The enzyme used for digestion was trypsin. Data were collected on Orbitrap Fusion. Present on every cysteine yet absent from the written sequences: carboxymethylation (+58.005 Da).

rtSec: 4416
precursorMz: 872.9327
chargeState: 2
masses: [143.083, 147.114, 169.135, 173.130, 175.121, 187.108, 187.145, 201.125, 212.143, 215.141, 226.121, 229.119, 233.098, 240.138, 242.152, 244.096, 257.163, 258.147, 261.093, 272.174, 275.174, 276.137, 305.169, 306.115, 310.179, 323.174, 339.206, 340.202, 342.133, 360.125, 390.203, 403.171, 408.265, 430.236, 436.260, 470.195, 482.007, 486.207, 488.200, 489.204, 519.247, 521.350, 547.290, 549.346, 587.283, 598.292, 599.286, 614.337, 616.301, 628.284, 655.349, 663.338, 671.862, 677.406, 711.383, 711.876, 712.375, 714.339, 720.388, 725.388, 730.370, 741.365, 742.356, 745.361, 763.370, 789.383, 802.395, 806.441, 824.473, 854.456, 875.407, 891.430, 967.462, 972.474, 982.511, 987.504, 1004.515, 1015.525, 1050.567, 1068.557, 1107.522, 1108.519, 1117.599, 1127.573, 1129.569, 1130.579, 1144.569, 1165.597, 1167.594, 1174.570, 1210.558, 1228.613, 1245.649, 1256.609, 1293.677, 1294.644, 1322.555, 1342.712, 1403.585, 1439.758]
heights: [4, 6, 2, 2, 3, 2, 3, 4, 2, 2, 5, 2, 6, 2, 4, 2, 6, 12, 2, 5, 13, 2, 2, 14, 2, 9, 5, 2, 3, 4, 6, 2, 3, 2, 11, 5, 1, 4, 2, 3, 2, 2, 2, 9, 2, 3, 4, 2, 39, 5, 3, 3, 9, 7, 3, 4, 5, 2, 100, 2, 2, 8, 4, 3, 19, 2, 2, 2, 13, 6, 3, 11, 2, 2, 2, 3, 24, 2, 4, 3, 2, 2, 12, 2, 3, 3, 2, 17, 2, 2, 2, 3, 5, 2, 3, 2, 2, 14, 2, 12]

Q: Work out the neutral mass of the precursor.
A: Evaluating 2 × (m/z − 1.00728) gives 1743.851 Da.

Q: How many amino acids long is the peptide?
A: 15 amino acid residues.

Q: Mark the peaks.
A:
mz,ion
143.083,b_2
147.114,y_1
226.121,PQ internal
233.098,M(+31.99)P-CO internal
242.152,QI internal
244.096,DQ internal
257.163,y_2-H2O
258.147,y_2-NH3
261.093,M(+31.99)P internal
275.174,y_2
276.137,QF internal
306.115,b_3
323.174,PPQ internal
339.206,PQI internal
342.133,PED internal
390.203,y_3
403.171,b_4
436.260,PPQI internal
470.195,PEDQ internal
486.207,M(+31.99)PPQ internal
489.204,FPED internal
519.247,y_4
549.346,PPQII internal
598.292,y_5-H2O
616.301,y_5
628.284,b_6
671.862,y_11++
677.406,PPQIIQ internal
711.383,y_12-H2O++
711.876,y_12-NH3++
712.375,y_12-NH3++ M+1
720.388,y_12++
741.365,b_7
745.361,y_6-H2O
763.370,y_6
854.456,b_8
891.430,y_7
982.511,b_9
1004.515,y_8
1117.599,y_9
1245.649,y_10
1342.712,y_11
1439.758,y_12

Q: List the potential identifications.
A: {"AAM(+31.99)PPQIIQFPEDQK": "probable, 90%"}

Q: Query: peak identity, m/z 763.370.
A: The peak at m/z 763.370 belongs to y_6, i.e. the last 6 residues (FPEDQK), charge 1+.